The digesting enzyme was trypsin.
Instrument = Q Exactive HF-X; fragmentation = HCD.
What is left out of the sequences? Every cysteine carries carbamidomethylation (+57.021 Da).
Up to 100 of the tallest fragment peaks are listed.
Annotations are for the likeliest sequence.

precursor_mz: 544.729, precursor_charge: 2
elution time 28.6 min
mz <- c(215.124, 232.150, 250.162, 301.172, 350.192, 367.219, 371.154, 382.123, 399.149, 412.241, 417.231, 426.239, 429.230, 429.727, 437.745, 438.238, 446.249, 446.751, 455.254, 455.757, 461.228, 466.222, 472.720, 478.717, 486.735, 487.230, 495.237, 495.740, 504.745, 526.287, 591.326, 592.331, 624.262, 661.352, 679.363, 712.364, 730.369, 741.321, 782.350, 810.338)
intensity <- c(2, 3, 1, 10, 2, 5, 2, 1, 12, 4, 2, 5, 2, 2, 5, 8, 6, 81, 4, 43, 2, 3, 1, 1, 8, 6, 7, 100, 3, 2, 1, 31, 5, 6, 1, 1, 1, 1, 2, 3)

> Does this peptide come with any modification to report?
Yes, this peptide has phosphorylation on S1, a heavy SILAC label on R2, phosphorylation on S3 and a heavy SILAC label on R7.

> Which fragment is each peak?
y2 = 367.22 | y4 = 592.33 | y6++ = 461.23 | y2-NH3 = 350.19 | y5-H3PO4 = 661.35 | y5-H2O = 741.32 | y6-H3PO4++ = 412.24 | b2-H3PO4 = 232.15 | b3-H3PO4 = 399.15 | b5-H3PO4 = 624.26 | b6-H3PO4 = 810.34 | parent-H3PO4++ = 495.74

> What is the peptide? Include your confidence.
#1 S[Phospho]R[Label:13C(6)]S[Phospho]PQWR[Label:13C(6)] 99%

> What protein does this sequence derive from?
Serine/arginine repetitive matrix protein 2 (SRRM2, Q9UQ35), residues 508 to 514.

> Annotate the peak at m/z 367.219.
m/z 367.219 is identified as y2, representing the last 2 residues (WR), charge 1+.

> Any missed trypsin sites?
There are none.